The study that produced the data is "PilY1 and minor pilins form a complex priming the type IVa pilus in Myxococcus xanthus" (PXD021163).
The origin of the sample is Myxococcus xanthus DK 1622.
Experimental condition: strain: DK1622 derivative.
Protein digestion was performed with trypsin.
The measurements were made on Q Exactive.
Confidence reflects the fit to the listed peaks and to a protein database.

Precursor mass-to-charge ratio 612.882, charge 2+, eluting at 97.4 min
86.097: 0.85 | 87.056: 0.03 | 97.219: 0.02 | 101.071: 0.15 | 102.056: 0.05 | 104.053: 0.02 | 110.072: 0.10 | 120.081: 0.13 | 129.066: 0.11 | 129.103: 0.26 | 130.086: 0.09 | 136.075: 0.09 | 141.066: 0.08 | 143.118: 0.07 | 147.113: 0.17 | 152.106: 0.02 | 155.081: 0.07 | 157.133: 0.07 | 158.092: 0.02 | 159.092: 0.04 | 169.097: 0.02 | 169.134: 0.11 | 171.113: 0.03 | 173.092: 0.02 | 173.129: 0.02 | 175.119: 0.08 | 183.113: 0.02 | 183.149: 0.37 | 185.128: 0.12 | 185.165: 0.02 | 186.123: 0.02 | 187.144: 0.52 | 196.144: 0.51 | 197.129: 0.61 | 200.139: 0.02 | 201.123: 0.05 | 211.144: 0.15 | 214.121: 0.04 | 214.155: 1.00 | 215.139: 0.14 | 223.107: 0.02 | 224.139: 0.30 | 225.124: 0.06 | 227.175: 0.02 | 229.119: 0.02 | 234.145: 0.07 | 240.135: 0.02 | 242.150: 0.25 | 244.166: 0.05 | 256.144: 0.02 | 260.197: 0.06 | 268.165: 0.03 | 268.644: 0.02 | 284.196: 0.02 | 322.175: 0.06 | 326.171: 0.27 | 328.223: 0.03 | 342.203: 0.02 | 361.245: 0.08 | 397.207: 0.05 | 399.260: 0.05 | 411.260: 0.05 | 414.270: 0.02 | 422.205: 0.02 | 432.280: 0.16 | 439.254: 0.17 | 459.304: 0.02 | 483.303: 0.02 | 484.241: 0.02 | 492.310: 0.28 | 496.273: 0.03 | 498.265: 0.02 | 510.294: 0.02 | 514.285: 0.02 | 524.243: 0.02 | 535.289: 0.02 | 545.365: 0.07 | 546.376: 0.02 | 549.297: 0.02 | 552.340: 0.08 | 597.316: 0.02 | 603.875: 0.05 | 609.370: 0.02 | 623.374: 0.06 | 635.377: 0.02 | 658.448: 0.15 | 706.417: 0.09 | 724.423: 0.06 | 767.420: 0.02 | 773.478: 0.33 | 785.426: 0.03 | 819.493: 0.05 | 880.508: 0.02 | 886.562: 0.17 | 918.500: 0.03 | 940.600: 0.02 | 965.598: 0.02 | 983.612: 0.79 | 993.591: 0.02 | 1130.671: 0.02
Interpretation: QLPLDLIATLK (0.99)
Mods: none | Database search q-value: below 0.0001 | Protein's organism: Myxococcus xanthus
What each peak is:
147.113: y1
260.197: y2
361.245: y3
432.280: y4
545.365: y5
658.448: y6
773.478: y7
886.562: y8
983.612: y9
492.310: y9 2+
242.150: b2
129.103: y1-H2O
130.086: y1-NH3
414.270: y4-H2O
965.598: y9-H2O
483.303: y9-H2O 2+
224.139: b2-H2O
225.124: b2-NH3
322.175: b3-NH3
101.071: a1
214.155: a2
603.875: precursor-H2O 2+
155.081: int(AT-H2O)
157.133: int(IA-CO)
173.092: int(AT)
183.149: int(LP-CO)
185.128: int(IA)
201.123: int(LD-CO)
211.144: int(LP)
227.175: int(LI)
229.119: int(LD)
326.171: int(PLD)
342.203: int(LDL)
439.254: int(LPLD)
552.340: int(PLDLI)
623.374: int(PLDLIA)
86.097: immonium L/I
Probable co-eluting peptide: TILAVNPGISDVHHLLGIISYSK, 4+, precursor 612.60. Ions: b2 215.139, y2 234.145, b3 328.223, y3 397.207, b4 399.260, y4 484.241, y8 880.508, y9 993.591